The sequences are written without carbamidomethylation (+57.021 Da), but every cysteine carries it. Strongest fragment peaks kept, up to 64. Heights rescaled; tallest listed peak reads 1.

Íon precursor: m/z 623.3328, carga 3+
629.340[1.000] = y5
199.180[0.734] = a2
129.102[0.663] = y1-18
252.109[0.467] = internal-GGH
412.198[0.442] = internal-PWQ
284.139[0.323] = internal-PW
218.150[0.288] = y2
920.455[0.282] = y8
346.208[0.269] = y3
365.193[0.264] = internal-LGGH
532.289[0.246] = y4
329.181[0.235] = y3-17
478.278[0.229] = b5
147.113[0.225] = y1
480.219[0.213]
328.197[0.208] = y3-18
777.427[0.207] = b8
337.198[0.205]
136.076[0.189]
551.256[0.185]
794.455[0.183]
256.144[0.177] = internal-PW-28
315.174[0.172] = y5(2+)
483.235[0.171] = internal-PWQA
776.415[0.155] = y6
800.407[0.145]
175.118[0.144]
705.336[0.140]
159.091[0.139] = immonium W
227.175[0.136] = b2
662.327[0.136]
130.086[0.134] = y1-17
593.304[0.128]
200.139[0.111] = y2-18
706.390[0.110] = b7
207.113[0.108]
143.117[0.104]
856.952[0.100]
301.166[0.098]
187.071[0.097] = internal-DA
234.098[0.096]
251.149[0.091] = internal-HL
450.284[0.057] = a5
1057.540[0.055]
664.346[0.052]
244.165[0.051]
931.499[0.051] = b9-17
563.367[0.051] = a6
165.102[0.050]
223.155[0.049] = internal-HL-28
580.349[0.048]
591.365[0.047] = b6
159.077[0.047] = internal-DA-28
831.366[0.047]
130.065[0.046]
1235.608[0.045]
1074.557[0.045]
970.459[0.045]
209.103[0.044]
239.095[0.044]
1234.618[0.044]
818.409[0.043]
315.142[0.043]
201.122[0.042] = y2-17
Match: ILGGHLDAK[Carbamyl]GSFPWQAK [0.98]
Chemical formula: C86H130N24O23; Share of listed intensity explained: 73%; Bond coverage: 12 of 16; Observed mass: 1866.977 Da

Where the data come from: Derived from Homo sapiens. Sample conditions: material: lung tissue; clinical group: adjacent non-tumor lung; method: label-free LC-MS/MS, Q Exactive, basic reversed-phase fractionation; fraction: bRPLC fraction 02. The protease here was trypsin. Fragmentation mode: HCD.